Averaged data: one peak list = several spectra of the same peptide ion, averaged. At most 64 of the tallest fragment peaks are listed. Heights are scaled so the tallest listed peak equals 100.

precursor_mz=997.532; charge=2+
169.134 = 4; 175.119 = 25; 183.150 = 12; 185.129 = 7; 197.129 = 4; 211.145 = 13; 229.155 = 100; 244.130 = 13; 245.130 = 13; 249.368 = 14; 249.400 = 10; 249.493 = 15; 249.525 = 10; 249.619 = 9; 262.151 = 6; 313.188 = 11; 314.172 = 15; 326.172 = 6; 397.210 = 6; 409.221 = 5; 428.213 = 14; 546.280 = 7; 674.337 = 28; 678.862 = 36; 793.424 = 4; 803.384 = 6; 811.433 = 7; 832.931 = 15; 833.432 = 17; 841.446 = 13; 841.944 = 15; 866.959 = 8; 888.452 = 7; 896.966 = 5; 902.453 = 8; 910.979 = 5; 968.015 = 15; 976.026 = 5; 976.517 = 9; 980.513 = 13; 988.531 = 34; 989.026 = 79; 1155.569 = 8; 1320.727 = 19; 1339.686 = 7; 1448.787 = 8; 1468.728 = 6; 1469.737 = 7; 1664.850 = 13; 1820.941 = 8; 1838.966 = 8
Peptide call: LAQPVEAINRVEQHFSR
Confidence: confident
Other contenders: none
PTMs: none
Chemical formula: C87H140N28O26
Monoisotopic mass: 1993.0494 Da
Source protein: Phosphomannomutase (manB, P24175)
Order not shown by the fragments: L1-A2, P4-E6, A7-R10
Annotated peaks:
PV-CO internal: 169.134
y(1)+: 175.119
b(2)+: 185.129
PV internal: 197.129
y(2)+: 262.151
b(3)+: 313.188
EAI internal: 314.172
PVE internal: 326.172
PVEA internal: 397.210
y(3)+: 409.221
EAIN internal: 428.213
y(4)+: 546.280
y(5)+: 674.337
y(11)++: 678.862
b(14)++: 793.424
y(6)+: 803.384
y(14)-NH3++: 832.931
y(14)-NH3++ iso1: 833.432
y(14)++: 841.446
y(14)++ iso1: 841.944
b(15)++: 866.959
y(15)-NH3++: 896.966
y(7)+: 902.453
parent-H2O++: 988.531
parent-NH3++: 989.026
y(9)-NH3+: 1155.569
b(12)+: 1320.727
y(11)-NH3+: 1339.686
b(13)+: 1448.787
y(12)-NH3+: 1468.728
y(12)-NH3+ iso1: 1469.737
y(14)-NH3+: 1664.850

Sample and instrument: Sample: Escherichia coli. Fragmented by HCD.